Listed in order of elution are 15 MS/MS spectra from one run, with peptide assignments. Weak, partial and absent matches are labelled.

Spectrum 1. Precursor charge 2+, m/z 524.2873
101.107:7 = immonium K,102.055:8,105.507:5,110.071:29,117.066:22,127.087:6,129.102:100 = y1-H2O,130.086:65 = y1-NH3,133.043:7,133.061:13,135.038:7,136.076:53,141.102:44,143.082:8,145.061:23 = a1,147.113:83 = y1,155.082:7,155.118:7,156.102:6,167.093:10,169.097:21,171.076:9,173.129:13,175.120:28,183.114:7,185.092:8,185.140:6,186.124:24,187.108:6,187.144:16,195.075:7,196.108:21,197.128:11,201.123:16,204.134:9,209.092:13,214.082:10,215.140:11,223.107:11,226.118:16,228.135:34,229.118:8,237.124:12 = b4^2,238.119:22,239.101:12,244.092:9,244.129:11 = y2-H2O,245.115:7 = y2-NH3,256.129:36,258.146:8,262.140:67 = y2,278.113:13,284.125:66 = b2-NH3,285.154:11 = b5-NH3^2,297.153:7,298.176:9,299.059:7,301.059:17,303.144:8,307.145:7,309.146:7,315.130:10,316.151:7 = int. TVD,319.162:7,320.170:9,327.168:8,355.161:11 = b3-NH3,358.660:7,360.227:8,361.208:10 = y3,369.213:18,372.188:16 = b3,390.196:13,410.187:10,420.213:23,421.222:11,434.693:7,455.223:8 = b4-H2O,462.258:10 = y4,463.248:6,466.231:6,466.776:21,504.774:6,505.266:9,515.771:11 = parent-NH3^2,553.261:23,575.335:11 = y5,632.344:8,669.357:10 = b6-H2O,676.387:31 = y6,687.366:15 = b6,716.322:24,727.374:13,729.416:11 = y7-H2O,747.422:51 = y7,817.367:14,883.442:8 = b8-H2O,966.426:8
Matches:
1. [Carbamidomethyl]-DKATLTVDK | 40%
2. DK[Carbamidomethyl]ATLTVDK | 35%
3. something else | 25%
Observed mass: 1046.560 Da

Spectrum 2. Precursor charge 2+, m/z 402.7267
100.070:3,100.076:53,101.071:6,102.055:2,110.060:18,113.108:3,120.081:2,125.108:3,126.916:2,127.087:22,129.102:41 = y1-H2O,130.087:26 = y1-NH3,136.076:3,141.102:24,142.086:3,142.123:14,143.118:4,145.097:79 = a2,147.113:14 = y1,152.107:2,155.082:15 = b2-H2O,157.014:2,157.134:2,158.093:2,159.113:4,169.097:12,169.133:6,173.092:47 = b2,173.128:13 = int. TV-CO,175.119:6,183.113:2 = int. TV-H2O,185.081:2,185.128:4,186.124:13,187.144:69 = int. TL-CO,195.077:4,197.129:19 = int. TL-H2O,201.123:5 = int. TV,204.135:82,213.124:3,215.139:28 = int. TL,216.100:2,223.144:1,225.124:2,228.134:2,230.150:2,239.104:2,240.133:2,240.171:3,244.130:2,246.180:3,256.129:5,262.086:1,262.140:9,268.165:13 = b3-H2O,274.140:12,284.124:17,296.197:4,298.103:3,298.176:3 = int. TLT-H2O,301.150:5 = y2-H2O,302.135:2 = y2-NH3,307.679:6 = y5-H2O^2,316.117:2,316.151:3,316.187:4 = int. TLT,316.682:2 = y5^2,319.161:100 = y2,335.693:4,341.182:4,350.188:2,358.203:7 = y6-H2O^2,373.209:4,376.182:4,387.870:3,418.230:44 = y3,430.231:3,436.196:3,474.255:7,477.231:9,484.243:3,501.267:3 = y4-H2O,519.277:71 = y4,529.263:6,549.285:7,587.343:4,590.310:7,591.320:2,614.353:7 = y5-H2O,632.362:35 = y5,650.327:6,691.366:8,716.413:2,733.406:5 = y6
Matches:
1. ATLTVD[Carbamidomethyl]K | 75%
2. something else | 25%
Observed mass: 803.439 Da

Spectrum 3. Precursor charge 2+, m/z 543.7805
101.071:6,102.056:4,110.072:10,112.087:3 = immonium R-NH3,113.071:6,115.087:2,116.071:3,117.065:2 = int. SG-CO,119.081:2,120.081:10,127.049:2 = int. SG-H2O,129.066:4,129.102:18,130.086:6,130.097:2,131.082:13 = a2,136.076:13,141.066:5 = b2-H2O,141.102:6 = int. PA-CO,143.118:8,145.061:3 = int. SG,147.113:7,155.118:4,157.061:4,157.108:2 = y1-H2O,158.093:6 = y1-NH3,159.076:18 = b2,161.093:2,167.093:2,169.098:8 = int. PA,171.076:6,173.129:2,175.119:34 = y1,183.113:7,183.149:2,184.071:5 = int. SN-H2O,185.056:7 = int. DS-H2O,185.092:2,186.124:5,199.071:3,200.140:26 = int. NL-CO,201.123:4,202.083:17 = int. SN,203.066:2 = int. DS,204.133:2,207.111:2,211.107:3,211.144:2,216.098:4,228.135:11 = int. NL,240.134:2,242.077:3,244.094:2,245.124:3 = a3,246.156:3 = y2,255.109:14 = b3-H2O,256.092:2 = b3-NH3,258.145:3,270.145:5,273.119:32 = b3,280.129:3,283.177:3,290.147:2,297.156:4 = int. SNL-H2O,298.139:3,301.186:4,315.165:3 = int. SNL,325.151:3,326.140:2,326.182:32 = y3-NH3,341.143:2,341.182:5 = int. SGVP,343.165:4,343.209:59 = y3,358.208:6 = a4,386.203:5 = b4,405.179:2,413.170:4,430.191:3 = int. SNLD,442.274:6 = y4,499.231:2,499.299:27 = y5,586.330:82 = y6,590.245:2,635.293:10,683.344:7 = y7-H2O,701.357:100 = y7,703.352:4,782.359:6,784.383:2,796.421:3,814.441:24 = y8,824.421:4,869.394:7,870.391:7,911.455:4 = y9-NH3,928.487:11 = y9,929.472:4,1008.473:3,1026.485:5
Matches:
1. ASNLDSGVPAR | 75%
2. something else | 25%
Observed mass: 1085.546 Da

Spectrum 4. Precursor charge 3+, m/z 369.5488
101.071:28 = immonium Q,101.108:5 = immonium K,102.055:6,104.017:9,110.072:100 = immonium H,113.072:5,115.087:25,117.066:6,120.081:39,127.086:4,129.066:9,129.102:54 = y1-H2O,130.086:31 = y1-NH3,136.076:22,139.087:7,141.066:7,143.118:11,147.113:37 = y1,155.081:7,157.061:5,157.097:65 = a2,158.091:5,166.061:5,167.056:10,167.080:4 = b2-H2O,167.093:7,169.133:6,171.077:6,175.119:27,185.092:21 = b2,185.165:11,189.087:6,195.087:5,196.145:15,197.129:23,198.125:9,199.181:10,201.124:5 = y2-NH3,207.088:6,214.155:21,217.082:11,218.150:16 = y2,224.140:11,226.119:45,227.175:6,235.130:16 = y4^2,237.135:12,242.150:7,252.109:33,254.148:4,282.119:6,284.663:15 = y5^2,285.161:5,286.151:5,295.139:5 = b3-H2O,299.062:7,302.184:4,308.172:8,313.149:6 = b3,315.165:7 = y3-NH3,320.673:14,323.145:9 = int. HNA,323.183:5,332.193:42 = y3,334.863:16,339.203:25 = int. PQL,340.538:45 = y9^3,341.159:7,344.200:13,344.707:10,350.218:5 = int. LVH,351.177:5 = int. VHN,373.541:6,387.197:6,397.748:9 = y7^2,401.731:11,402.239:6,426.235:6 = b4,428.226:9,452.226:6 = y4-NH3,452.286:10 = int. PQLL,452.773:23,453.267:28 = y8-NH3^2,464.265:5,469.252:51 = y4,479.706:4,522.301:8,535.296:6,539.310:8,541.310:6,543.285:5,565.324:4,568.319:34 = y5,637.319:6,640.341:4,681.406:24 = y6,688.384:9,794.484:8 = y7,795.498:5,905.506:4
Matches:
1. SPQLLVHNAK | 75%
2. something else | 25%
Observed mass: 1105.625 Da

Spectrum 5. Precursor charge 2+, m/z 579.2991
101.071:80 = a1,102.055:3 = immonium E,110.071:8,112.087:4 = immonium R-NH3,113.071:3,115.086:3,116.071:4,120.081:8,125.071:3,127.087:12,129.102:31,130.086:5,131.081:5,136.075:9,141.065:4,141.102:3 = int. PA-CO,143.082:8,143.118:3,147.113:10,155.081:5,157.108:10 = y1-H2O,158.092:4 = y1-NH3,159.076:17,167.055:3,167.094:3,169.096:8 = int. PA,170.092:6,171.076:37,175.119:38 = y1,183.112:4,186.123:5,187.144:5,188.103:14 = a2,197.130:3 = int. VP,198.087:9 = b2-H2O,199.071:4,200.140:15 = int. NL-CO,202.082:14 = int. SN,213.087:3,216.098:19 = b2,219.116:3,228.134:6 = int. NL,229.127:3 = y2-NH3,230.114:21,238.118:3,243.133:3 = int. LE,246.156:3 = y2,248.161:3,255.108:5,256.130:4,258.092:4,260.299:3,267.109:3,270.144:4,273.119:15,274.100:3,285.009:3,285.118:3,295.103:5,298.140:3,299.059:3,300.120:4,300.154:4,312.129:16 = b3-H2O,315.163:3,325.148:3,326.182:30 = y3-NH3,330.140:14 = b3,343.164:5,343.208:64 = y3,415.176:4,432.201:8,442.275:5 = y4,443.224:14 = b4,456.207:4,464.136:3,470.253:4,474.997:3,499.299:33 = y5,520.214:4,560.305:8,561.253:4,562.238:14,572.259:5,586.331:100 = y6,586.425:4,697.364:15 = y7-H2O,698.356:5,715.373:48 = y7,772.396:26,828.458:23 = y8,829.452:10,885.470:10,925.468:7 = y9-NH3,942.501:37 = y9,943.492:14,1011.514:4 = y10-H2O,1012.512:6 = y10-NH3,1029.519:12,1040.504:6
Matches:
1. [Carbamidomethyl]-ASNLESGVPAR | 70%
2. something else | 30%
Observed mass: 1156.584 Da

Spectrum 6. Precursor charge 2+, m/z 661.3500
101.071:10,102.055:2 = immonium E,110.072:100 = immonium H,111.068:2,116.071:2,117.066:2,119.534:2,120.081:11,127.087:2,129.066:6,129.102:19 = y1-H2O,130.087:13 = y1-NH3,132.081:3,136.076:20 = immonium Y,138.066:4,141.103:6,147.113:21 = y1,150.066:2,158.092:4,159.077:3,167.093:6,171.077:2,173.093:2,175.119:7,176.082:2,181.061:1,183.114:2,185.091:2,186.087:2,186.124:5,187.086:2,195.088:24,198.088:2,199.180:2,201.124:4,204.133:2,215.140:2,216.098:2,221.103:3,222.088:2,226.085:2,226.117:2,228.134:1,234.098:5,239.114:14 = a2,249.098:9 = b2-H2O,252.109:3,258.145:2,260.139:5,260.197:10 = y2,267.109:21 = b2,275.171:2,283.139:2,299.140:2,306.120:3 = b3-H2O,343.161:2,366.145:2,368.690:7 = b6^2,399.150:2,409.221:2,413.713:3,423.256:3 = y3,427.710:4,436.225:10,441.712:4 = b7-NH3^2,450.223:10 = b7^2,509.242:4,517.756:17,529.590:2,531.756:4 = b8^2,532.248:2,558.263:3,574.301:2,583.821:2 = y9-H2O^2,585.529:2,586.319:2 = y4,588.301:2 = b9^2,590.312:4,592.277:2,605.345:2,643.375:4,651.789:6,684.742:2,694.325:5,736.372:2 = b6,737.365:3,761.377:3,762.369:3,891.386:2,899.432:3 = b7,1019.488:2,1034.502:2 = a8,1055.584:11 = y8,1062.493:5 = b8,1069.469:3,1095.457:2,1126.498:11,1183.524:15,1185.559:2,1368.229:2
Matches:
1. HEGLK[Carbamidomethyl]NYYLK | 45%
2. something else | 55%
Observed mass: 1320.685 Da

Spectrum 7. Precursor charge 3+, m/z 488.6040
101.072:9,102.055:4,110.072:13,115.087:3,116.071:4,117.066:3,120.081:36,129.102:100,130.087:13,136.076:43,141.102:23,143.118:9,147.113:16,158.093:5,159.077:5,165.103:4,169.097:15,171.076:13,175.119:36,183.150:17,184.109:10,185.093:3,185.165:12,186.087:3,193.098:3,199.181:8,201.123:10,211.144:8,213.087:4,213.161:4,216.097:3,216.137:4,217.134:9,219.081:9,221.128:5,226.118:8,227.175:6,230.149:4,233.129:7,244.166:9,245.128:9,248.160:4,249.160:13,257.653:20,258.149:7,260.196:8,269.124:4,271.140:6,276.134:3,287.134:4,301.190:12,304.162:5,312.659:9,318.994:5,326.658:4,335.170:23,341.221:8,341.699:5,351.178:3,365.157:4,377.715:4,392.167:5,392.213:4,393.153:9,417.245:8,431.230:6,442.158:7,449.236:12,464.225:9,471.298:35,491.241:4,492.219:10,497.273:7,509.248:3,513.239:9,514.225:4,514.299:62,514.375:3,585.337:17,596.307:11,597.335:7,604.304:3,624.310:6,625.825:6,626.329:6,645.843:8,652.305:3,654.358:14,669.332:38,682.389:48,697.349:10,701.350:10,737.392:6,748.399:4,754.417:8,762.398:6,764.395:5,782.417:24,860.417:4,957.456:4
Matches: unassigned
Observed mass: 1462.790 Da

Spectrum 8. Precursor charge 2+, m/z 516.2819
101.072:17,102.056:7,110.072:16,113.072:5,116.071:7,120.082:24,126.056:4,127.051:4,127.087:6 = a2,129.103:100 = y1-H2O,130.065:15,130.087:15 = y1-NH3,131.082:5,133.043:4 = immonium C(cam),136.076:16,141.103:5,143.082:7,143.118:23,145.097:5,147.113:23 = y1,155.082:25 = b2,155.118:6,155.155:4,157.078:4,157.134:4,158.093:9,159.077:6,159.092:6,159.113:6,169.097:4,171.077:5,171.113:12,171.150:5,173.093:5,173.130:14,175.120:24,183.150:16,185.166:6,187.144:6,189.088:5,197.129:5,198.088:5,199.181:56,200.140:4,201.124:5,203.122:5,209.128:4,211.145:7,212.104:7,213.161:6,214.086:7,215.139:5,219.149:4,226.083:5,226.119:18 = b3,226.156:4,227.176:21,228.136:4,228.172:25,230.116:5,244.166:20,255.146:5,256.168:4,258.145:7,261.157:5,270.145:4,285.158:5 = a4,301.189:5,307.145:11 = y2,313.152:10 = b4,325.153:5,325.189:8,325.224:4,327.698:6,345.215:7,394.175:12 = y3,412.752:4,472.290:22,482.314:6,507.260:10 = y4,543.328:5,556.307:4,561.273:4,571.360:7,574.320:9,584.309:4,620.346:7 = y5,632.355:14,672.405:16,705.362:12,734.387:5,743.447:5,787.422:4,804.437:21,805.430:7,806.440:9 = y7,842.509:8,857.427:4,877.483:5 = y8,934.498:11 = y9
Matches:
1. PGASVLLSC[Carbamidomethyl]K | 75%
2. something else | 25%
Observed mass: 1030.549 Da

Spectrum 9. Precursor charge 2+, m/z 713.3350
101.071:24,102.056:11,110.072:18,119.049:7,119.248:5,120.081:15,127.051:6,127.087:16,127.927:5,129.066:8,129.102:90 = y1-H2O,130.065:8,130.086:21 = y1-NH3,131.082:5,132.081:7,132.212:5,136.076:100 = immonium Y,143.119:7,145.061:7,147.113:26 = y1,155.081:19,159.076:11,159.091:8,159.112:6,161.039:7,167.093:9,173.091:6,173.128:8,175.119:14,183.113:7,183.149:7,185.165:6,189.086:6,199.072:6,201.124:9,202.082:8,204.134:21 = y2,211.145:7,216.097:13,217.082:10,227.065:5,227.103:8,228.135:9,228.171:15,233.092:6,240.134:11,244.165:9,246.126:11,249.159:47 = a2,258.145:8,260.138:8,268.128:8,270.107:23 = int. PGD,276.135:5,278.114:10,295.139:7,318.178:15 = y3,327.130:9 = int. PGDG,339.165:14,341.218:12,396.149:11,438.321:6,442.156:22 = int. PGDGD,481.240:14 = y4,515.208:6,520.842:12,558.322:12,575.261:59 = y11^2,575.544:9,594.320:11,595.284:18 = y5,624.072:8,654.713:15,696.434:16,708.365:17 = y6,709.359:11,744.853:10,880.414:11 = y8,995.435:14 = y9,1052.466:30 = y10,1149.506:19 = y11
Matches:
1. IYPGDGDLNYNGK | 75%
2. something else | 25%
Observed mass: 1424.655 Da

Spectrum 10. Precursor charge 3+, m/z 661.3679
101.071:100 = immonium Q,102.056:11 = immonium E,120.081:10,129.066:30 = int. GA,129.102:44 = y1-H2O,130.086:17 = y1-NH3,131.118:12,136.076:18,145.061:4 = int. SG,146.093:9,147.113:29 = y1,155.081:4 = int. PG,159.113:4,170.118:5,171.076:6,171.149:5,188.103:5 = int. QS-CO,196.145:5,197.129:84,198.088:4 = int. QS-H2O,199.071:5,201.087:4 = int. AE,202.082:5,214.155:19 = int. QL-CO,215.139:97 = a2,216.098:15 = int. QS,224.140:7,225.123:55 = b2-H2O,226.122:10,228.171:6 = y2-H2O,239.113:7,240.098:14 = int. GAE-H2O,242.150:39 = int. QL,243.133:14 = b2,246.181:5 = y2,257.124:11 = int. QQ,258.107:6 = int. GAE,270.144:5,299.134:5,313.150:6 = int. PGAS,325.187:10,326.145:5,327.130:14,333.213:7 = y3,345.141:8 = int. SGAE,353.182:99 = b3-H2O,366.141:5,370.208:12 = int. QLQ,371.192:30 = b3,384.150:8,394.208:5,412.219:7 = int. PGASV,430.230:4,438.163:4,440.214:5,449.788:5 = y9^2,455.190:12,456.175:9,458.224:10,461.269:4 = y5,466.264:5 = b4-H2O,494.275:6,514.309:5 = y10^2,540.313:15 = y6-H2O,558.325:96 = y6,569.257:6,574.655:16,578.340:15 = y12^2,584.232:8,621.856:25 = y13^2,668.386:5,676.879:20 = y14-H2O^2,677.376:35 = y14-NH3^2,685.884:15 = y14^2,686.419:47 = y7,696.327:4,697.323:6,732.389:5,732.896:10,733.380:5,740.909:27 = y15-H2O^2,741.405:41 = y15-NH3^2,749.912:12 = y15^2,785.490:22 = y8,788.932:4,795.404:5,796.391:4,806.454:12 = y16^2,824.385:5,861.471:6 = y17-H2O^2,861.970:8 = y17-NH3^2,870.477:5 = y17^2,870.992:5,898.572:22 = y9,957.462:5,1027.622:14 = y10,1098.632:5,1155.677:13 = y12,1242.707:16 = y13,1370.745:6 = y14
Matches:
1. E[Methyl]VQLQQSGAELVKPGASVK | 90%
Observed mass: 1981.082 Da
Order not fixed by the main ion series: E1-V2, G8-A9, G15-A16

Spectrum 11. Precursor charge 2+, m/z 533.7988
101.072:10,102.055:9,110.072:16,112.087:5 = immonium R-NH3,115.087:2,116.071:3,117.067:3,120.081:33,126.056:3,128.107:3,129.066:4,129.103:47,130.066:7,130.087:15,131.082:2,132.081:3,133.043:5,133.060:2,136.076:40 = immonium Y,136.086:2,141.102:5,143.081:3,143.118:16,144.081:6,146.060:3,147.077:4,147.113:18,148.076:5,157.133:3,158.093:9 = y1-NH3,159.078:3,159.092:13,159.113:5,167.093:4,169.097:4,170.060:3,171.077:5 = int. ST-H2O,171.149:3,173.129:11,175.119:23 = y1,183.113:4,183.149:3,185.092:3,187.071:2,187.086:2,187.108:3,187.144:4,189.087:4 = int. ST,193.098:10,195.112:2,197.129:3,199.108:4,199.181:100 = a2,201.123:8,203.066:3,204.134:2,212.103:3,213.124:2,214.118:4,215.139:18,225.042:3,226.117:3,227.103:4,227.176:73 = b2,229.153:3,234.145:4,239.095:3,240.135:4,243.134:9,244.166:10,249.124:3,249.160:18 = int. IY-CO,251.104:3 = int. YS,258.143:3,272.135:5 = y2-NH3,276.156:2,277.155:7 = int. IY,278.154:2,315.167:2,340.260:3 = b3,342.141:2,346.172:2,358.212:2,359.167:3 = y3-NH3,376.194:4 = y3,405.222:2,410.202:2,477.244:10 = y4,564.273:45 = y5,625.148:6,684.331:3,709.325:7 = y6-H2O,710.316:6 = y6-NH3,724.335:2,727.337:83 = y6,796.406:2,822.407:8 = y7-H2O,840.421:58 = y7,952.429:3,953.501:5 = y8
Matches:
1. LLIYSTSNR | 75%
2. something else | 25%
Observed mass: 1065.583 Da

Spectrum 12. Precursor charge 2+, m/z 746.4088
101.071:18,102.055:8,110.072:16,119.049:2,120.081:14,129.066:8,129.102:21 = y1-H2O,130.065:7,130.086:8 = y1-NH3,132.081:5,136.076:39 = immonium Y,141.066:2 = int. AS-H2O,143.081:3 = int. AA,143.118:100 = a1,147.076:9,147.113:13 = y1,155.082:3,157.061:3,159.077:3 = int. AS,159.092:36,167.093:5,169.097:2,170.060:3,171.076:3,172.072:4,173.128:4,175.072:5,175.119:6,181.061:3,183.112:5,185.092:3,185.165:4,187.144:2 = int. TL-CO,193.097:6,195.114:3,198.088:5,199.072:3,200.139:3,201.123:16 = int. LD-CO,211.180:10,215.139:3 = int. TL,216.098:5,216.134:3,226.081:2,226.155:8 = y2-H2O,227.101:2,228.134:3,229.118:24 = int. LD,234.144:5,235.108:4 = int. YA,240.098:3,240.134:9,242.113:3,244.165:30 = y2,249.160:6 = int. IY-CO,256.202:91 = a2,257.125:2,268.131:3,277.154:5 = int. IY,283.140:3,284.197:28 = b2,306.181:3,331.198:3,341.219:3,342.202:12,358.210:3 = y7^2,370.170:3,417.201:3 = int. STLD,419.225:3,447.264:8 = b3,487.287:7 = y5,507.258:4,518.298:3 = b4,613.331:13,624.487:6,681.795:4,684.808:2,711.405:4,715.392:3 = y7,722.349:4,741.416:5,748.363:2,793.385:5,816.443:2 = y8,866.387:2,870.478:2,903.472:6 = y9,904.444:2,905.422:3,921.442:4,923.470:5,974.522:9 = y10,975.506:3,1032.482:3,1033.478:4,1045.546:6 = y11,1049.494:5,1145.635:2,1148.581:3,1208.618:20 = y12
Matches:
1. [Carbamidomethyl]-LIYAASTLDSGVPK | 70%
2. something else | 30%
Observed mass: 1490.803 Da

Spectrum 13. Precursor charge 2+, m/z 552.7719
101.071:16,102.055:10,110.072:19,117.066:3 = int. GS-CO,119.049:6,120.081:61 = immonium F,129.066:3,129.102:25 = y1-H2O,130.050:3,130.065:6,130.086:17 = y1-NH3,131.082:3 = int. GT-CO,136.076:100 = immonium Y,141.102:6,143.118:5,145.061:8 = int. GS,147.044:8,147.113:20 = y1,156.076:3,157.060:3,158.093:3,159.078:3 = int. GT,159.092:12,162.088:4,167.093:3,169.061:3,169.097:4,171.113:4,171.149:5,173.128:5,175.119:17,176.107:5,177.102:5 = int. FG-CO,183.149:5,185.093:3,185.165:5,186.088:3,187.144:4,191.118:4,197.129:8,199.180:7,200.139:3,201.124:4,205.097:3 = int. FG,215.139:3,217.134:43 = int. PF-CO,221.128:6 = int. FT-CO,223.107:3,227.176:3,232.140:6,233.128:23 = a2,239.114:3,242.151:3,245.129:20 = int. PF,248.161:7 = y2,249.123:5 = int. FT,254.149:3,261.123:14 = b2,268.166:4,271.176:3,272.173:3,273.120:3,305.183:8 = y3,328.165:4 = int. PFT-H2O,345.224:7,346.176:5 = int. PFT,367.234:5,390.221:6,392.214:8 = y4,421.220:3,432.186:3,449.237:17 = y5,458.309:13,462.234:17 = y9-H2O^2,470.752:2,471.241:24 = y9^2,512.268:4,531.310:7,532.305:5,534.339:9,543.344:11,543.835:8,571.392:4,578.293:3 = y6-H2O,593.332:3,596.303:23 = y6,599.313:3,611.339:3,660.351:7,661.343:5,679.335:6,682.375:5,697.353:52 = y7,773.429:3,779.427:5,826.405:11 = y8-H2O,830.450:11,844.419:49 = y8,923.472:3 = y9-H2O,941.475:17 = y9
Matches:
1. YPFTFGSGTK | 75%
2. something else | 25%
Observed mass: 1103.529 Da

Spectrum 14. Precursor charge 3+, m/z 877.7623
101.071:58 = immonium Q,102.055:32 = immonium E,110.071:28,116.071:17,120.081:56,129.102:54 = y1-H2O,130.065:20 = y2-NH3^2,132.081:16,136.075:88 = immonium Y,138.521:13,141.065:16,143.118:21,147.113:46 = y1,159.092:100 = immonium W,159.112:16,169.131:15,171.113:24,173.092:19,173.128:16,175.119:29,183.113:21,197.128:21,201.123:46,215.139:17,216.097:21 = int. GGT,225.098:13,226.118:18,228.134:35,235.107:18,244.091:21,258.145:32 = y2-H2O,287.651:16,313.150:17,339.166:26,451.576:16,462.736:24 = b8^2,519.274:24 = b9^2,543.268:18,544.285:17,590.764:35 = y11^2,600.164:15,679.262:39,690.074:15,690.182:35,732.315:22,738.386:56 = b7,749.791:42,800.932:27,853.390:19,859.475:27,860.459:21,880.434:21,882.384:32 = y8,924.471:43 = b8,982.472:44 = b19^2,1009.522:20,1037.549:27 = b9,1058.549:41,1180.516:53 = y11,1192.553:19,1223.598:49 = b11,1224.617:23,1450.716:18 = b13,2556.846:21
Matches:
1. RPGQGLEWIGEINPSNGGTNYNEK via the M+1 peak | 90%
Observed mass: 2630.265 Da (M+1 peak)
Order not fixed by the main ion series: R1-E7, G10-E11, I12-N13, P14-N16, G17-T19, N20-E23

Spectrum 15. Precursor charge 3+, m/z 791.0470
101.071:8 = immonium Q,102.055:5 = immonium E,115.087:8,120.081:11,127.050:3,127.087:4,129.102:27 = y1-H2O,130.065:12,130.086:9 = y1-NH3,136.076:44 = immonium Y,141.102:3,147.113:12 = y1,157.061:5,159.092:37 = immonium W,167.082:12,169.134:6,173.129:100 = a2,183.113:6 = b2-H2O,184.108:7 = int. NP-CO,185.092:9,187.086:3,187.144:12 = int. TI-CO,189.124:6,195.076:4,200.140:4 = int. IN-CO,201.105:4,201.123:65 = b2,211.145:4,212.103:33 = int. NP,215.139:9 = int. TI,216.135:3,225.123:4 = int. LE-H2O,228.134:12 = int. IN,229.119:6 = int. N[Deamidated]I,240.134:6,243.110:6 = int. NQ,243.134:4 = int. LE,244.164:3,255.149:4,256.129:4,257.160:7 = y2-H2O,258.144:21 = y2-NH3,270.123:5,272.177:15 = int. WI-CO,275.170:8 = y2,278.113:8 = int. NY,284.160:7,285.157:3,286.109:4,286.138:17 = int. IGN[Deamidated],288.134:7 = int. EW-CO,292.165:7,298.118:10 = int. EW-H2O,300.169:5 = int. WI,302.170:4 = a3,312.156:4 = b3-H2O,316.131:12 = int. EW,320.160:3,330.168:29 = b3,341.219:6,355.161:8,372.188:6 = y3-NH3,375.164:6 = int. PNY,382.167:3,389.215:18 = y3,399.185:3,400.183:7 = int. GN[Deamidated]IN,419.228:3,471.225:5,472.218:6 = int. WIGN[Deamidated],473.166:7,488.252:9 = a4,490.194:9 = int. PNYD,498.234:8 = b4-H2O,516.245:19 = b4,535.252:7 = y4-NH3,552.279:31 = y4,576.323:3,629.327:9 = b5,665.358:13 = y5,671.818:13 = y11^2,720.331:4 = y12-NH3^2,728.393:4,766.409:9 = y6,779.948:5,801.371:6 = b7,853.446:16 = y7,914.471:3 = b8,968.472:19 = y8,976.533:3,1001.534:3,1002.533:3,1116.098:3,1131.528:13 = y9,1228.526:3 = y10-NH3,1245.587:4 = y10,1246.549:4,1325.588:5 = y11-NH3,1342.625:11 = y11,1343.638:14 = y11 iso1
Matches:
1. SLEWIGN[Deamidated]INPNYDSTIYNQK via the M+1 peak | 85%
2. something else | 15%
Observed mass: 2370.119 Da (M+1 peak)
Order not fixed by the main ion series: S1-L2, G6-N7

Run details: enzyme=trypsin. Tandem mass spectra were obtained on Q Exactive HF by means of HCD fragmentation.